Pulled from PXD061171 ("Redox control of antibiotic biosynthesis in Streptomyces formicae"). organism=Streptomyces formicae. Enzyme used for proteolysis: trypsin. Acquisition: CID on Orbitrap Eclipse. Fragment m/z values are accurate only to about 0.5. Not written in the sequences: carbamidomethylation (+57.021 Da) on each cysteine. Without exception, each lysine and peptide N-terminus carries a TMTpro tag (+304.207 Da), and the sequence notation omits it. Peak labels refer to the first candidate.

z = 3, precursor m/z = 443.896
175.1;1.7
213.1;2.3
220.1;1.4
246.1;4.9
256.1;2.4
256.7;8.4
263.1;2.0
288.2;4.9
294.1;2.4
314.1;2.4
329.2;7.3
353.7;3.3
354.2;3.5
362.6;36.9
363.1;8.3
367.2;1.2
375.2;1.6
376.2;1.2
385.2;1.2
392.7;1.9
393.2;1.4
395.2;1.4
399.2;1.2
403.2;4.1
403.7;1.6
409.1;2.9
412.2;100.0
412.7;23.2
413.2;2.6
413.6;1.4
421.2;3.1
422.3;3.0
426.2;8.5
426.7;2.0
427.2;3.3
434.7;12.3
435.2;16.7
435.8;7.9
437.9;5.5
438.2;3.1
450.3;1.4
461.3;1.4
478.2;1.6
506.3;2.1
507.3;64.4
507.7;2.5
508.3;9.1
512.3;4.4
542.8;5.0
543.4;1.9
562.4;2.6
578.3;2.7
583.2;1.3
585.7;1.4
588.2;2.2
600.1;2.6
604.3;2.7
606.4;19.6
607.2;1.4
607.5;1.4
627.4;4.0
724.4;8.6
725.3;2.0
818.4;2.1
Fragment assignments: 246.1 is y2, 256.7 is y4(2+), 362.6 is y6(2+), 412.2 is y7(2+), 507.3 is b2, 512.3 is y4, 542.8 is b7(2+), 606.4 is b3, 607.2 is b3 M+1, 627.4 is y5, 724.4 is y6, 725.3 is y6 M+1, 818.4 is b5
Call: SDVPDHEAR
ID confidence: confident, 99%
PTMs: only the fixed ones | Elemental formula: C49[13C]7H89N15[15N]2O20 | Calculated mass: 1328.6645 Da | Explained intensity: 58% | Backbone bonds with an ion: 5 of 8 | From protein: Uncharacterized protein (KY5_0716, A0A291Q2N8) | Location: 644-652 | Neutral mass: 1328.666 Da | Stretches of unproven order: S1-D2, H6-E7, A8-R9